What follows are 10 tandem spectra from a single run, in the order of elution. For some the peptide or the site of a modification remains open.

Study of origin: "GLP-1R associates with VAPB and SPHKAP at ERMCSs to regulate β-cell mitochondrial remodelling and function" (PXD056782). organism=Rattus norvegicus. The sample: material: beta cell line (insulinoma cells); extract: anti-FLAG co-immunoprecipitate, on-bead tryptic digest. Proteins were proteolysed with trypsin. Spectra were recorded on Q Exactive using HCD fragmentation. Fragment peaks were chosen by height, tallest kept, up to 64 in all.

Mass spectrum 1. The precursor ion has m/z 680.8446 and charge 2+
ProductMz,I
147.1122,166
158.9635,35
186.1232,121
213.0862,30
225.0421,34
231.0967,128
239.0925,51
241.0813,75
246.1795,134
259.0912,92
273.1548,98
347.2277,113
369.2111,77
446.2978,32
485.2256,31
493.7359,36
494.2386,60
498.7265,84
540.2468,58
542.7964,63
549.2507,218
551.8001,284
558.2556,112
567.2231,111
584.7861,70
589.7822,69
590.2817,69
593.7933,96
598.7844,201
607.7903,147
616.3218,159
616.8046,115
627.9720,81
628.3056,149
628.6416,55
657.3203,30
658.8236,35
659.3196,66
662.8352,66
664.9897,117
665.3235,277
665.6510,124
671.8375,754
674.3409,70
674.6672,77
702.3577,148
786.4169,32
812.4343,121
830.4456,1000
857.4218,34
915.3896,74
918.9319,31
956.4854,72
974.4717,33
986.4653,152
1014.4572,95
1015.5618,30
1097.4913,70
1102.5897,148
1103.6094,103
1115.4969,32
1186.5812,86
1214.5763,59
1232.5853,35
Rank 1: unknown

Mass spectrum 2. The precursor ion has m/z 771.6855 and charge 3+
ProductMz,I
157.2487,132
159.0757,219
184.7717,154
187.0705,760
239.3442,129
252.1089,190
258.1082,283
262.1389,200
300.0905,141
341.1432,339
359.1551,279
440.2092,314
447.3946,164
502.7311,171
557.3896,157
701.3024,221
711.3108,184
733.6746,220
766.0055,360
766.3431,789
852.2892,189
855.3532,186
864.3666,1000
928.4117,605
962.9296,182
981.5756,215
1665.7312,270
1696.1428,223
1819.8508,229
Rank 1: DAATVKPTENNEEESASKQDK plus a sodium ion in place of a proton (+21.982 Da), site not determined
Estimated confidence: tentative, 40%
Peak identities:
* 159.0757 = a2
* 187.0705 = b2
* 258.1082 = b3
* 262.1389 = y2
* 341.1432 = b4-H2O
* 359.1551 = b4
* 440.2092 = b5-H2O
* 502.7311 = y9-NH3++
* 711.3108 = b13++
* 766.0055 = precursor-NH3+++
* 766.3431 = precursor-NH3+++ iso1
* 864.3666 = y15++
* 928.4117 = y16++

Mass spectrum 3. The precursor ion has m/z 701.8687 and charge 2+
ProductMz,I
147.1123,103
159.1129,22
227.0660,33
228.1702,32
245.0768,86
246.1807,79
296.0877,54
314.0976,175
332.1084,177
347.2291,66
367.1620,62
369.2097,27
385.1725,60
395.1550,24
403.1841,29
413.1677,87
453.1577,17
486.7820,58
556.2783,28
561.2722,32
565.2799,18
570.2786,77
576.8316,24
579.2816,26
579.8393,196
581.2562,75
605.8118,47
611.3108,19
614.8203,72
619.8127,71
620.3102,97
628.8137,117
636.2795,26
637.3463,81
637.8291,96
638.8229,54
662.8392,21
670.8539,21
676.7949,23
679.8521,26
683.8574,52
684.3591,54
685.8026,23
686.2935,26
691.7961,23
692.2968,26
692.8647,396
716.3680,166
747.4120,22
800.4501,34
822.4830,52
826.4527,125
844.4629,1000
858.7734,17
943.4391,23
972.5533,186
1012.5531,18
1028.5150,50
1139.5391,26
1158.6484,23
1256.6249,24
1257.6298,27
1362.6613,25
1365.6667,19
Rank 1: unidentified

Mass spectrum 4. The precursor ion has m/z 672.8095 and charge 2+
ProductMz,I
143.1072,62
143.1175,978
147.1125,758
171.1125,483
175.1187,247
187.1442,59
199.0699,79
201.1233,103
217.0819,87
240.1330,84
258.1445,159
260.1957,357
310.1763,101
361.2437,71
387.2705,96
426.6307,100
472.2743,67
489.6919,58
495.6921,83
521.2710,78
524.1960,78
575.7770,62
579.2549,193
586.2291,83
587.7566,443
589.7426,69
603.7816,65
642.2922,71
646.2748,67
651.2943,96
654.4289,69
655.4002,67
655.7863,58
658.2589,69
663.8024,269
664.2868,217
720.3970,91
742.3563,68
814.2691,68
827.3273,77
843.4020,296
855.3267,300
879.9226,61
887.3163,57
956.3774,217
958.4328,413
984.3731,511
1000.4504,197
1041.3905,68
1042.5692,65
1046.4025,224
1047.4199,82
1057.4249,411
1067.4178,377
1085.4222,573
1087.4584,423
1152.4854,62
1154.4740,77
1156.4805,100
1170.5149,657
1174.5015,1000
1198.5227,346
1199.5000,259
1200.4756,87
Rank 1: GLSEDTTEETLK, carrying a sodium ion in place of a proton (+21.982 Da) at an undetermined site
Estimated confidence: fairly confident, 90%
Peak identities:
* 143.1175 = a2
* 147.1125 = y1
* 171.1125 = b2
* 199.0699 = int(SE-H2O)
* 201.1233 = int(LS)
* 217.0819 = int(SE)
* 240.1330 = b3-H2O
* 258.1445 = b3
* 260.1957 = y2
* 361.2437 = y3
* 587.7566 = y10++
* 663.8024 = precursor-H2O++
* 742.3563 = y6
* 843.4020 = y7
* 956.3774 = a9
* 958.4328 = y8
* 984.3731 = b9
* 1057.4249 = a10
* 1067.4178 = b10-H2O
* 1085.4222 = b10
* 1174.5015 = y10

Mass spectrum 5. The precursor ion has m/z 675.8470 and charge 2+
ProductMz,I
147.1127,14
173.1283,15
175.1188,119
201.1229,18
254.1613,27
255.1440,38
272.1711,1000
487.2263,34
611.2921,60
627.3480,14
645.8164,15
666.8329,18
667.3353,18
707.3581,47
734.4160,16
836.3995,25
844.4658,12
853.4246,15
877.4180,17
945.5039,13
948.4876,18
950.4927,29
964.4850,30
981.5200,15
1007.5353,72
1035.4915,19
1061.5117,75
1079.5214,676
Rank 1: ELLTLDEKDPR with a sodium ion in place of a proton (+21.982 Da) (unlocalised)
Estimated confidence: fairly confident, 90%
Peak identities:
* 175.1188 = y1
* 254.1613 = y2-H2O
* 255.1440 = y2-NH3
* 272.1711 = y2
* 667.3353 = precursor-NH3++
* 707.3581 = b6
* 836.3995 = b7
* 1061.5117 = b9-H2O
* 1079.5214 = b9

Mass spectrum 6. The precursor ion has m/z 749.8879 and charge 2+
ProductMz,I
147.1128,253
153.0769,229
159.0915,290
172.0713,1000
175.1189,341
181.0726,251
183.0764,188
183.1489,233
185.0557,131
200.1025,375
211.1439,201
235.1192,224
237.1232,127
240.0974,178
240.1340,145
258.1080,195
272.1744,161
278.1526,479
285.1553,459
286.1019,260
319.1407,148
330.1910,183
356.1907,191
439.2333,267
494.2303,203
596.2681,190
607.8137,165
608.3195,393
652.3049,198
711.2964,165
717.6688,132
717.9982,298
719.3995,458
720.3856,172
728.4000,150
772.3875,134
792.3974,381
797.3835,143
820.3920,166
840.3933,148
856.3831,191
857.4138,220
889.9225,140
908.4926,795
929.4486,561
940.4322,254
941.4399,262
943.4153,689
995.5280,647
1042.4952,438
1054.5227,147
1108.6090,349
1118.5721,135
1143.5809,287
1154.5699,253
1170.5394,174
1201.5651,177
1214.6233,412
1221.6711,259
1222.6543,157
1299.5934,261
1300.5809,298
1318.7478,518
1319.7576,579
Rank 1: (+43.01)-QIATLHAQVTDMK
Estimated confidence: fairly confident, 90%
Chemical formula: C63H107N19O21S
Theoretical neutral mass: 1497.7610 Da
Intensity explained: 26%
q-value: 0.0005
From protein: Myosin-9 (Myh9, Q62812)
Residues: 1359-1371
Order taken from the database: T4-L5, A7-V9, T10-D11
Peak identities:
* 147.1128 = y1
* 172.0713 = b1
* 278.1526 = y2
* 285.1553 = b2
* 356.1907 = b3
* 439.2333 = b4-H2O
* 494.2303 = y4
* 607.8137 = y11++
* 792.3974 = y7
* 929.4486 = y8
* 1143.5809 = y10
* 1214.6233 = y11

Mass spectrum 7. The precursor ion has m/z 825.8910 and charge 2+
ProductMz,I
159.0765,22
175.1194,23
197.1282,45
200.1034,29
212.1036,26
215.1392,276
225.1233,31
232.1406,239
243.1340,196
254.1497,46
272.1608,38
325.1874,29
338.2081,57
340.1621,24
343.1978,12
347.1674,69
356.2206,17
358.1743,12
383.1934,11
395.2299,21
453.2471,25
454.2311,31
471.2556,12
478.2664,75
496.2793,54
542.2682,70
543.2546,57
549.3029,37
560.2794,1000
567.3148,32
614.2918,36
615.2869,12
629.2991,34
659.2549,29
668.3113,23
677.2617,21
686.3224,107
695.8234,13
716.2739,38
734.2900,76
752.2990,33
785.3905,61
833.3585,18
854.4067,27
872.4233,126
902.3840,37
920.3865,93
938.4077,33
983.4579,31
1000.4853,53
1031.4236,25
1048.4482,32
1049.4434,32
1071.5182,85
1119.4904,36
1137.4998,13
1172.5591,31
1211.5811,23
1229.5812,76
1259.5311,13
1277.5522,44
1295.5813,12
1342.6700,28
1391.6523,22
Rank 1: EILGTAQSVGC(+31.99)NVDGR
Estimated confidence: fairly confident, 85%
Chemical formula: C65H111N21O27S
Theoretical neutral mass: 1649.7679 Da
Intensity explained: 69%
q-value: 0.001
Order taken from the database: E1-I2, G4-T5, A6-Q7, S8-V9, G10-C11, N12-V13
Peak identities:
* 159.0765 = int(GT)
* 175.1194 = y1
* 200.1034 = int(AQ)
* 215.1392 = a2
* 225.1233 = b2-H2O
* 232.1406 = y2
* 243.1340 = b2
* 254.1497 = int(LGT-H2O)
* 272.1608 = int(LGT)
* 338.2081 = b3-H2O
* 343.1978 = int(LGTA)
* 347.1674 = y3
* 356.2206 = b3
* 358.1743 = int(GTAQ)
* 395.2299 = b4-H2O
* 496.2793 = b5-H2O
* 542.2682 = y5-H2O
* 543.2546 = y5-NH3
* 560.2794 = y5
* 567.3148 = b6-H2O
* 677.2617 = y6-H2O
* 695.8234 = y14-H2O++
* 734.2900 = y7-H2O
* 752.2990 = y7
* 833.3585 = y8-H2O
* 920.3865 = y9-H2O
* 938.4077 = y9
* 1048.4482 = y10-H2O
* 1049.4434 = y10-NH3
* 1119.4904 = y11-H2O
* 1137.4998 = y11
* 1277.5522 = y13-H2O
* 1295.5813 = y13

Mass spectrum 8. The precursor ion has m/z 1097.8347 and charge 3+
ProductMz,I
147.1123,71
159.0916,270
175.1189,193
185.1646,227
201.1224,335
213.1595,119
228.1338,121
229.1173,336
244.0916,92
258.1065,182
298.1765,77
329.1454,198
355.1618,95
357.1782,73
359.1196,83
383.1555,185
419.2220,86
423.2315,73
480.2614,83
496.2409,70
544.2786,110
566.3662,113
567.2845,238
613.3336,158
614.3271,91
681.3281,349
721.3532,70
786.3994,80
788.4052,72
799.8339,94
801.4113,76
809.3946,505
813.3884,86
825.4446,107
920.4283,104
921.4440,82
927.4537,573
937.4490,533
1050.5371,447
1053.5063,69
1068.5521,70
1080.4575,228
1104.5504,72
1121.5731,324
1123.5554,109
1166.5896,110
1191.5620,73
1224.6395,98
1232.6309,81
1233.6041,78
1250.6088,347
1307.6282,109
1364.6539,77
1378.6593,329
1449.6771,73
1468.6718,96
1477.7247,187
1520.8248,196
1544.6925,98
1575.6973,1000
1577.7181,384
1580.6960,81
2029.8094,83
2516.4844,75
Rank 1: LVYSTCSLCQEENEDVVQEALQQNSGTFR with an M+1 precursor
Estimated confidence: leaning, 65%
Alternatives: LVYSTCSLCQEEN(+0.98)EDVVQEALQQNSGTFR (doubtful, 20%); LVYSTCSLCQ(+0.98)EENEDVVQEALQQNSGTFR (doubtful, 5%)
From protein: 28S rRNA (cytosine-C(5))-methyltransferase (Nsun5, A6J0D2)
Residues: 352-380
Peak identities (top candidate):
* 175.1189 = y1
* 185.1646 = a2
* 213.1595 = b2
* 329.1454 = int(QEA)
* 357.1782 = int(VQE)
* 359.1196 = int(NED)
* 423.2315 = y3
* 480.2614 = y4
* 567.2845 = y5
* 681.3281 = y6
* 809.3946 = y7
* 920.4283 = y8-NH3
* 937.4490 = y8
* 1050.5371 = y9
* 1104.5504 = y10-NH3
* 1121.5731 = y10
* 1233.6041 = y11-NH3
* 1250.6088 = y11
* 1378.6593 = y12
* 1477.7247 = y13
* 1580.6960 = y28-NH3++

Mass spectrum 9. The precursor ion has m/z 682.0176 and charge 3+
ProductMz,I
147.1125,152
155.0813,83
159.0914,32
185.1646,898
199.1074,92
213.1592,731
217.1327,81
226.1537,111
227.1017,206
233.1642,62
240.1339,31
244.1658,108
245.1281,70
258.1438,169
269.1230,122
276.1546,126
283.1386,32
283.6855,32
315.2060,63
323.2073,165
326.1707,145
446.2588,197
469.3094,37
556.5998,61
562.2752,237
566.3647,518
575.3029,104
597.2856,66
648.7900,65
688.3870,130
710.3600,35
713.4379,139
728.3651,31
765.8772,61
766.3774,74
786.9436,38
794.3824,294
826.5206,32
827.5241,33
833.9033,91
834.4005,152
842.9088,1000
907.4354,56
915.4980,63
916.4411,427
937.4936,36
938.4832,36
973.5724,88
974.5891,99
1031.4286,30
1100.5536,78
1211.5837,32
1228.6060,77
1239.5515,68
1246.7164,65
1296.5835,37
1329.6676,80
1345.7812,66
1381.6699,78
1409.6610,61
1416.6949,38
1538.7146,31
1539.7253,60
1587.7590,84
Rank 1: VLFPGNSTQYNILEGLEK + a sodium ion in place of a proton (+21.982 Da) (site open)
Estimated confidence: fairly confident, 90%
From protein: Microtubule-associated protein 1B (Map1b, P15205)
Residues: 487-504
Peak identities:
* 147.1125 = y1
* 155.0813 = int(PG)
* 185.1646 = a2
* 213.1592 = b2
* 217.1327 = int(FP-CO)
* 245.1281 = int(FP)
* 258.1438 = y2-H2O
* 269.1230 = int(PGN)
* 276.1546 = y2
* 446.2588 = y4
* 562.2752 = y15+++
* 597.2856 = y5
* 765.8772 = y13++
* 766.3774 = y13++ iso1
* 794.3824 = y14++
* 833.9033 = y15-H2O++
* 834.4005 = y15-NH3++
* 842.9088 = y15++
* 907.4354 = y16-H2O++
* 916.4411 = y16++
* 937.4936 = y8
* 1100.5536 = y9
* 1211.5837 = y10-NH3
* 1228.6060 = y10
* 1329.6676 = y11
* 1416.6949 = y12
* 1587.7590 = y14

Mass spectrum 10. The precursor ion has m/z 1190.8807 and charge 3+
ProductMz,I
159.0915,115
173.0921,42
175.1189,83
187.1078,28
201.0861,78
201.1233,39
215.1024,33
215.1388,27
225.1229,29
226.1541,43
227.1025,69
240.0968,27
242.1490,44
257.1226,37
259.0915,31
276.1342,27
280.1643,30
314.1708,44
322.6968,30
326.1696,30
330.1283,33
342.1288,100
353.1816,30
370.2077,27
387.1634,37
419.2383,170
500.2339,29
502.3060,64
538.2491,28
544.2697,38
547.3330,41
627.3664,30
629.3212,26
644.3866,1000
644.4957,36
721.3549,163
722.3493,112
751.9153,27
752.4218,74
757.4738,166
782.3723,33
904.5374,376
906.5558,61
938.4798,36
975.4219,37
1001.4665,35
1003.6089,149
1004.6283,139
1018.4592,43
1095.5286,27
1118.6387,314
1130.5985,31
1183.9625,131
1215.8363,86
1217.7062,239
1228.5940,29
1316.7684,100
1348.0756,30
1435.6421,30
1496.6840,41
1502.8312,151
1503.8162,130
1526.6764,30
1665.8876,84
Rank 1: CTEDMTAEELQ(+0.98)QFFCQYGEVVDVFIPKPFR
Estimated confidence: doubtful, 30%
Alternatives: CTEDMTAEELQQ(+0.98)FFCQYGEVVDVFIPKPFR (doubtful, 25%); CTEDMTAEELQQFFCQ(+0.98)YGEVVDVFIPKPFR (doubtful, 25%); CTEDMTAEELQQFFCQYGEVVDVFIPKPFR with an M+1 precursor (doubtful, 10%)
From protein: TAR DNA-binding protein 43 (Tardbp, A0A8I6GLU8)
Residues: 198-227
Peak identities (top candidate):
* 173.0921 = int(TA)
* 175.1189 = y1
* 187.1078 = int(VD-CO)
* 201.0861 = int(AE)
* 215.1024 = int(VD)
* 226.1541 = int(PK)
* 259.0915 = int(EE)
* 276.1342 = int(QF)
* 314.1708 = int(VVD)
* 322.6968 = y5++
* 330.1283 = int(AEE)
* 419.2383 = y3
* 500.2339 = int(ELQ(+0.98)Q)
* 502.3060 = y8++
* 547.3330 = y4
* 644.3866 = y5
* 751.9153 = y13++
* 757.4738 = y6
* 904.5374 = y7
* 1003.6089 = y8
* 1118.6387 = y9
* 1217.7062 = y10
* 1316.7684 = y11
* 1502.8312 = y13
* 1665.8876 = y14